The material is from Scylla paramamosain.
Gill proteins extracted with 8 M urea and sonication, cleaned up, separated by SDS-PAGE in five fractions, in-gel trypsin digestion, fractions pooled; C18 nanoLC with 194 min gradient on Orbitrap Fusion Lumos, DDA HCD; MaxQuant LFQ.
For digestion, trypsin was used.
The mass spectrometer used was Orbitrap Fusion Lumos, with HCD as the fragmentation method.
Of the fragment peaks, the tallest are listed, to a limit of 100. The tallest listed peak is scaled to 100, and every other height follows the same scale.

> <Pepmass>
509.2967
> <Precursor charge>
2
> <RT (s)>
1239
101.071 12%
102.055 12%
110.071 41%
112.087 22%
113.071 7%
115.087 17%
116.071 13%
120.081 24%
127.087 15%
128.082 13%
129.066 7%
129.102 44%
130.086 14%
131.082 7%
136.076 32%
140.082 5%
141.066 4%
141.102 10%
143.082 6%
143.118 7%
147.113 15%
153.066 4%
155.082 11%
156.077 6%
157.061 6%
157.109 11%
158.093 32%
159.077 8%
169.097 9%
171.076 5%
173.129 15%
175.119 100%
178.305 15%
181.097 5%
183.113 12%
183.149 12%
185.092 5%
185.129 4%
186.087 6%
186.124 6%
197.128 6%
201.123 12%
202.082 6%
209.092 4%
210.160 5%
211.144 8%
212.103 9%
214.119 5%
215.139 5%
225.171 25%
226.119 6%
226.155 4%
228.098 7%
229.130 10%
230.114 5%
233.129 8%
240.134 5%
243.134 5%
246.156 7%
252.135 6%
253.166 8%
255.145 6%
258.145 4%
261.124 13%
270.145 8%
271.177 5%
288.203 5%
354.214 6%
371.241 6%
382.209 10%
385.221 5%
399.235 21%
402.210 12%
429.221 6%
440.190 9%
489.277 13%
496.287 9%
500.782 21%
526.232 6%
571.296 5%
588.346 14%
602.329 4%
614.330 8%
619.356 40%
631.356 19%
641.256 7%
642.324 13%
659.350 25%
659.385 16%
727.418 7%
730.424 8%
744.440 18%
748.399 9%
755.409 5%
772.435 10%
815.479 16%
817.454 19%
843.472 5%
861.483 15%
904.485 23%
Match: RLEPYLAR
Reliability: near certain, 99%
Modified residues: none; Matched intensity: 40%; Backbone bonds with an ion: 7 of 7; Protein match: Large proline-rich protein BAG6 (O3P69_002387, A0AAW0V6Z9); Protein positions: 654-661; Taxon: Scylla paramamosain; Measured neutral mass: 1016.579 Da; Residues the ladder does not order: none
Matched peaks:
102.055,imm. E
112.087,imm. R-17
136.076,imm. Y
157.109,y1-18
158.093,y1-17
175.119,y1
229.130,y2-17
240.134,b4-17^2
246.156,y2
253.166,b2-17
371.241,a3
382.209,b3-17
399.235,b3
496.287,b4
500.782,parent-17^2
602.329,y5-17
619.356,y5
631.356,a5
642.324,b5-17
659.350,b5
744.440,a6
748.399,y6
755.409,b6-17
772.435,b6
815.479,a7
843.472,b7
861.483,y7